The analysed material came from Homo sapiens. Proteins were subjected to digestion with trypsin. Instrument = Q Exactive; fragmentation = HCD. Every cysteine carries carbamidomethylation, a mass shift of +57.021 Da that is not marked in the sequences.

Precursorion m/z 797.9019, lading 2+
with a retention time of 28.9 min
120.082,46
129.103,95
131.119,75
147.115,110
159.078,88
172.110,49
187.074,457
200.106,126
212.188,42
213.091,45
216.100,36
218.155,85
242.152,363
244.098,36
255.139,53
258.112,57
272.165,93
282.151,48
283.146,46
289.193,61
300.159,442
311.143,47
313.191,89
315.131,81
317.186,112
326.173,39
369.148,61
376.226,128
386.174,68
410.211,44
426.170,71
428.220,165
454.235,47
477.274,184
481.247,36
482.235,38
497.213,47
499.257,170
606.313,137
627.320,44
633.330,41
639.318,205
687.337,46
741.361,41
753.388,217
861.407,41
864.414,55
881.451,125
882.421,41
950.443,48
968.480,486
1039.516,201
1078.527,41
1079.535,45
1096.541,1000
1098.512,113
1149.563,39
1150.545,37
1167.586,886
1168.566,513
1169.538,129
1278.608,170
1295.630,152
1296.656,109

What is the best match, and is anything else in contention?
1. DALQAGASQFETSAAK | 0.99

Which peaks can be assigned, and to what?
y1 (147.115), y2 (218.155), y3 (289.193), y4 (376.226), y5 (477.274), y6 (606.313), y7 (753.388), y8 (881.451), y9 (968.480), y10 (1039.516), y11 (1096.541), y12 (1167.586), y13 (1295.630), b2 (187.074), b3 (300.159), b4 (428.220), b5 (499.257), b7 (627.320), y1-H2O (129.103), y8-NH3 (864.414), y11-H2O (1078.527), y12-H2O (1149.563), y12-NH3 (1150.545), y13-NH3 (1278.608), y13-H2O²⁺ (639.318), b3-H2O (282.151), b4-H2O (410.211), b5-H2O (481.247), b5-NH3 (482.235), a2 (159.078), a3 (272.165), int. QA-CO (172.110), int. QA (200.106), int. SQ (216.100), int. LQ (242.152), int. ALQ (313.191), imm. F (120.082), y11-H2O 13C (1079.535)

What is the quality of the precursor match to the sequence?
Theoretical m/z = 797.8890, thus error = +16.2 ppm.